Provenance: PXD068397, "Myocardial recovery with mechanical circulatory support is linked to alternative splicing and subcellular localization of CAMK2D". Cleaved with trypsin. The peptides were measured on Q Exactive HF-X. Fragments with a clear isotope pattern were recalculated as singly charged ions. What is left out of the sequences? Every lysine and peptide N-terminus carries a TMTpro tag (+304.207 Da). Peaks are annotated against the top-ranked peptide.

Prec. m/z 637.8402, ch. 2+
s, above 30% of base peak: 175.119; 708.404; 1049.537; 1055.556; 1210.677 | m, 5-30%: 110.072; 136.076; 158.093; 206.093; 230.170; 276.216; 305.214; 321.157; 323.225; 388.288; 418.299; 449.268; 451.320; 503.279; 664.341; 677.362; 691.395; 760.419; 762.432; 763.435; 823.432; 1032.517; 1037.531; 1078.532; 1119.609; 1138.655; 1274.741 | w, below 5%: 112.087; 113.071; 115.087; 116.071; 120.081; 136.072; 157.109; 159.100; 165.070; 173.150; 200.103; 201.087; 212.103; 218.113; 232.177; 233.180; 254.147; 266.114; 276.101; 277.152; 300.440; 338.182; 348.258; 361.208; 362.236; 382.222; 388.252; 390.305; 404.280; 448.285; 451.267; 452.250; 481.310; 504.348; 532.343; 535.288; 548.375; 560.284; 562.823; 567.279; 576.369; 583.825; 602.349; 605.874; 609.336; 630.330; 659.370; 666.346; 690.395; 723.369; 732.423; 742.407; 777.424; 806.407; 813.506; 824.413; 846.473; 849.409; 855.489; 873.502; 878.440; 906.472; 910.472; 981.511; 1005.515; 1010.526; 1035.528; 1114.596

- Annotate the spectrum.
  y(1) (175.119) | y(2) (338.182) | y(3) (451.267) | y(5) (609.336) | y(6) (708.404) | y(7) (823.432) | b(1) (452.250) | b(2) (567.279) | b(3) (666.346) | b(4) (723.369) | b(5) (824.413) | y(1)-H2O (157.109) | y(1)-NH3 (158.093) | y(2)-NH3 (321.157) | y(4)-NH3 (535.288) | y(6)-H2O (690.395) | b(2)-CH4SO (503.279) | b(3)-CH4SO (602.349) | b(4)-CH4SO (659.370) | b(5)-CH4SO (760.419) | b(5)-H2O (806.407) | b(6)-CH4SO (873.502) | R-NH3 immonium (112.087) | Y immonium (136.076) | whole tag (305.214)

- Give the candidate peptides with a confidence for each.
  M(ox)DVGTIYR
Confidence in the match: 99%